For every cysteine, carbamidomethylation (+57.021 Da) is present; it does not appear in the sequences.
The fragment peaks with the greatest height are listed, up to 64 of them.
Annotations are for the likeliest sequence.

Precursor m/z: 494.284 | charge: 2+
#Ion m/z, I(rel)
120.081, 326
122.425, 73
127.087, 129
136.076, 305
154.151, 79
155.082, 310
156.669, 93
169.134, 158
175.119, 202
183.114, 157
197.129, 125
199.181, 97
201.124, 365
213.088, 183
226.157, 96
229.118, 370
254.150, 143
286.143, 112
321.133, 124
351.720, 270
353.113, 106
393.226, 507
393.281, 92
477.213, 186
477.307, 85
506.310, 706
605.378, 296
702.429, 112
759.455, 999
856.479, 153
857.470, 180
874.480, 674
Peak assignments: 175.119 y1 +R; 393.226 y3 +FA; 506.310 y4 +L; 605.378 y5 +V; 702.429 y6 +P; 351.720 y6^2+; 759.455 y7 +G; 874.480 y8 +D; 229.118 b2 +LD; 286.143 b3 +G; 201.124 a2; 127.087 internal GP-28; 155.082 internal GP; 169.134 internal PV-28; 197.129 internal PV; 254.150 internal GPV; 120.081 imm(F)
Leading candidate: LDGPVLFAR - 99%
Modifications: none
Molecular formula: C46H74N12O12
Explained intensity: 74%
Protein: DNA, SC026 (AO090026000055, Q2UFW2)
Protein positions: 14-22
Precursor neutral mass: 986.553 Da
Order not shown by the fragments: F7-A8

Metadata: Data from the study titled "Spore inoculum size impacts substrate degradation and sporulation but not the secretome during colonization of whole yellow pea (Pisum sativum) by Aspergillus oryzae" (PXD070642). Species listed for the study: Lathyrus oleraceus and Aspergillus oryzae RIB40. Recorded for this sample: material: aqueous extract of colonized pea; time: 7 days; medium: whole yellow pea (solid-state fermentation). Digestion of the proteins employed trypsin. Measurements were performed with Orbitrap Exploris 480 as the instrument.